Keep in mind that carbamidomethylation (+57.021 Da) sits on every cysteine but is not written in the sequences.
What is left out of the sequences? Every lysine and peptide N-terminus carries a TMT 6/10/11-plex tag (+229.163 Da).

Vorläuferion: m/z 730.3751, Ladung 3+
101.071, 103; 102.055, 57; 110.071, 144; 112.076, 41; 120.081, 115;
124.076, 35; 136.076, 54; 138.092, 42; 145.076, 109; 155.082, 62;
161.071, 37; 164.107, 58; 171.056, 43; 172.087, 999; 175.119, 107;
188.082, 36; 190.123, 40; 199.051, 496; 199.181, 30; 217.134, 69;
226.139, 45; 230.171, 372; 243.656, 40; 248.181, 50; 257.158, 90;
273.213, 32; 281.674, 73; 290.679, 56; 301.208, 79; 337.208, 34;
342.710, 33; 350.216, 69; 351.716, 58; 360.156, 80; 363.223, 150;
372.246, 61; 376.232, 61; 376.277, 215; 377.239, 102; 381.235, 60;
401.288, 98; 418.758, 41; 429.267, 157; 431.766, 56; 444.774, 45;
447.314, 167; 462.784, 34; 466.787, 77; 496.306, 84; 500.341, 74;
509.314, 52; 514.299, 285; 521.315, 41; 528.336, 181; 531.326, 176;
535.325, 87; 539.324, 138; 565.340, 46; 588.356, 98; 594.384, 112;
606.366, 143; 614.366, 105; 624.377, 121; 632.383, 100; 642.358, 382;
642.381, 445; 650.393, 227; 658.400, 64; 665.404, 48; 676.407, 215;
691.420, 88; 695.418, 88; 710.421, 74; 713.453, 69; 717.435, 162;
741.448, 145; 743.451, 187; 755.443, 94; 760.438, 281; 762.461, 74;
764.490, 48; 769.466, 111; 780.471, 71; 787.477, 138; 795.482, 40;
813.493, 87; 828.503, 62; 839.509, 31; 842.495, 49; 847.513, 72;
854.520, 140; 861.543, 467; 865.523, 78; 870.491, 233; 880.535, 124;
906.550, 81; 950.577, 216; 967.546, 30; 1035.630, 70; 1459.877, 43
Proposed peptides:
- FHQLLDDESDPFDILR (prob. 90%)
Modifications: only the fixed ones; Precursor mass error: +1.4 ppm; Share of listed intensity explained: 19%; Bond coverage: 7 of 15; From protein: Intracellular hyaluronan-binding protein 4 (HABP4, Q5JVS0); Position in protein: 28-43; Organism: Homo sapiens; Stretches of unproven order: L5-D10, P11-D13
Assignments:
101.071 → imm(Q)
102.055 → imm(E)
110.071 → imm(H)
120.081 → imm(F)
175.119 → y1
230.171 → intact tag
377.239 → b1
401.288 → y3
514.299 → b2
614.366 → a3
642.358 → b3
755.443 → b4
760.438 → y6

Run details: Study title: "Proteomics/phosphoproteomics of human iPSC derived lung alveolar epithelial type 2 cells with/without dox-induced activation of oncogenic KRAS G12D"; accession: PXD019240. The analysed material came from Homo sapiens. Experimental condition: strain: iPSC line with NKX2-1 GFP and SFTPC tdTomato reporters; material: iPSC-derived alveolar epithelial type 2 cells; genotype: doxycycline-inducible KRAS G12D in AAVS1; extract: whole proteome; tmt mix: doxycycline vs vehicle. Proteins were cut into peptides with trypsin. Source instrument: Q Exactive HF-X. Where isotope peaks gave a fragment's charge, it was converted to its singly charged m/z.